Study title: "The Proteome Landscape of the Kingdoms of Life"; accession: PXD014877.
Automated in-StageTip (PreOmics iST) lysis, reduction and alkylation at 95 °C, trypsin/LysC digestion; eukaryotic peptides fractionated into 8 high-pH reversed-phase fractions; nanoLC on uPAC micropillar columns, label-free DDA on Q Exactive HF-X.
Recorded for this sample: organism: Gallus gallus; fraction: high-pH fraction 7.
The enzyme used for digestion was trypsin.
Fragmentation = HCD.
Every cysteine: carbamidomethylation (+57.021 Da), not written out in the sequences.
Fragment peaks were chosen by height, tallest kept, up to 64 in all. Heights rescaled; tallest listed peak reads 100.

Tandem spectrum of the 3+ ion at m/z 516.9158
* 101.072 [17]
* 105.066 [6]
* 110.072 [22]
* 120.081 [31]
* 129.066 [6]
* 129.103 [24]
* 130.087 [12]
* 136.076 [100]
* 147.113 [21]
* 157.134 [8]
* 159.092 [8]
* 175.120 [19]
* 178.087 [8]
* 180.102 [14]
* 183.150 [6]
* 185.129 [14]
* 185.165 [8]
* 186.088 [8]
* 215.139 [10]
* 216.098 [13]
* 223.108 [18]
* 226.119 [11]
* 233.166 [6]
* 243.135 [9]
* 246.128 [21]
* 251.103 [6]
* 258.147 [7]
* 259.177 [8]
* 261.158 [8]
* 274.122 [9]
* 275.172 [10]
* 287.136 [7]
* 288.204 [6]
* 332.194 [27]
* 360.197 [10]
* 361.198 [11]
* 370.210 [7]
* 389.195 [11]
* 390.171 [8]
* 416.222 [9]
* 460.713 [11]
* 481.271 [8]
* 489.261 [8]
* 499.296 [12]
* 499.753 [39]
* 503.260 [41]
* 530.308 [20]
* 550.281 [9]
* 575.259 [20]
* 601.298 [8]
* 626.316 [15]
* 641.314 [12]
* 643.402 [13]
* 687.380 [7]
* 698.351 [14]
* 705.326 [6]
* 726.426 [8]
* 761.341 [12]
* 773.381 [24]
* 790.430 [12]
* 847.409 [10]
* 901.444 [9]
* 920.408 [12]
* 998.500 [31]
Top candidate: YSQATPQFHQWR
Probability: 99%
Close rivals: none in contention
Chemical formula: C71H97N21O19
Bond coverage: 9 of 11
Protein's organism: Gallus gallus
Marked peaks: 136.076: imm Y, 499.753: y_7²⁺, 120.081: imm F, 998.500: y_7, 773.381: y_5, 110.072: imm H, 175.120: y_1, 223.108: a_2, 101.072: imm Q, 626.316: y_4, 641.314: y_10-NH3²⁺, 361.198: y_2, 550.281: y_8²⁺, 901.444: y_6, 489.261: y_3, 159.092: imm W, 287.136: SQA internal, 251.103: b_2